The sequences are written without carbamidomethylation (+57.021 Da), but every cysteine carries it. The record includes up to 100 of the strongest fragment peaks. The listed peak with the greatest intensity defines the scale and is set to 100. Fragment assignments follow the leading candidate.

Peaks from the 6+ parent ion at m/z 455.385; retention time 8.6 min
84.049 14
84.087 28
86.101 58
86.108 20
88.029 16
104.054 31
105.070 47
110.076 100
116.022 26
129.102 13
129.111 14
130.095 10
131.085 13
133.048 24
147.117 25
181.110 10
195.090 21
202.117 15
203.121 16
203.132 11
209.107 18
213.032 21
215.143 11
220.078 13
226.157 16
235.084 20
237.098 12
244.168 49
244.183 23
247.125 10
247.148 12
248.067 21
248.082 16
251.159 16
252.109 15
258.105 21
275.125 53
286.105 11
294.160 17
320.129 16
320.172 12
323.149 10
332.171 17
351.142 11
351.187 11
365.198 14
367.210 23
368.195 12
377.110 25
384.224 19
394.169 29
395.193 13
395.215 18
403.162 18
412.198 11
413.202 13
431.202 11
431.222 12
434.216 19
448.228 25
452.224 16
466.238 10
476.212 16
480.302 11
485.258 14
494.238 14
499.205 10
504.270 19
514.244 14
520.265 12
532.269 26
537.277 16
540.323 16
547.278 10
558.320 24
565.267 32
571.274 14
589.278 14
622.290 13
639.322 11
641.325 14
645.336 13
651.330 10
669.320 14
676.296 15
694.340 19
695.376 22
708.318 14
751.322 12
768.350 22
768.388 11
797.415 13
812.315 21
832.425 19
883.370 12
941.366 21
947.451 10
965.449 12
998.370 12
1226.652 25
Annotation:
y1 +K 147.117
y2 +P 244.168
y5^2 +VGT 251.159
y6 +G 558.320
y7 +H 695.376
y8 +H 832.425
y9^2 +H 485.258
y12 +GSL 1226.652
y18^3 639.322
b2 +SC 248.067
b3 +E 377.110
b7 812.315
b8 +E 941.366
b9 +G 998.370
b13^2 751.322
y1-18 129.102
y2-18 226.157
y4-18 384.224
y6-18 540.323
a2 220.078
int AEG 258.105
int NHA 323.149
int CEL 403.162
int ELNH 494.238
M immonium 104.054
Candidate: SCELNHAEGCMVLGSLHHHGVGTPK
Confidence: 0.99
PTMs: only the fixed ones
Elemental formula: C113H179N37O36S3
Calculated monoisotopic mass: 2726.2476 Da
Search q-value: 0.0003
Protein: Beta-lactamase (hcpA, A0ABD7CBQ1)
Location: 127-151
Neutral mass: 2726.266 Da

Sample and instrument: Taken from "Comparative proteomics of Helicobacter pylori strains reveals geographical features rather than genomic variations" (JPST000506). Sample details: organism: Helicobacter pylori. Digestion protease: trypsin.